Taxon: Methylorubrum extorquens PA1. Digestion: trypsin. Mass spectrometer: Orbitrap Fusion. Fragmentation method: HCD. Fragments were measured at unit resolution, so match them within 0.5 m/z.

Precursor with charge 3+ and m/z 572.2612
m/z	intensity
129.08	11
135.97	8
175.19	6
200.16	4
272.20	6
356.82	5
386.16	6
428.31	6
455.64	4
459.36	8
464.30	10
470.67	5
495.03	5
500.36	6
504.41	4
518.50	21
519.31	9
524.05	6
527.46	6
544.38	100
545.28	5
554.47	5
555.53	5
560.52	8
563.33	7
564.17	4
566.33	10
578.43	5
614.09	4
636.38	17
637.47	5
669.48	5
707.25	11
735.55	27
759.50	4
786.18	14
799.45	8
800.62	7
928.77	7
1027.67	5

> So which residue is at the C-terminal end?
Arginine, i.e. R.

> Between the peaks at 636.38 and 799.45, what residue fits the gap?
The match is tyrosine (Y): gap 163.07, residue mass 163.06.

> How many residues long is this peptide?
17 residues in total.

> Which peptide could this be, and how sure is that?
GSTGGEAKVEYGDGTMR, probability 99%

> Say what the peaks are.
y1+: 175.19
y4+: 464.30
y15-H2O+++: 518.50
precursor-H2O+++: 566.33
y10++: 578.43
y11++: 614.09
y6+: 636.38
y6+ isotope: 637.47
y12-H2O++: 669.48
y13++: 707.25
y14++: 735.55
y15++: 786.18
y7+: 799.45
y9+: 1027.67

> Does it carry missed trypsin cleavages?
1; cleavage was missed after K8.

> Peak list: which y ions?
y1, y4, y6, y7, y9, y10, y11, y13, y14 and y15.

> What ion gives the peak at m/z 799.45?
Ion y7+ is the peak at m/z 799.45: the last 7 residues (YGDGTMR), charge 1+.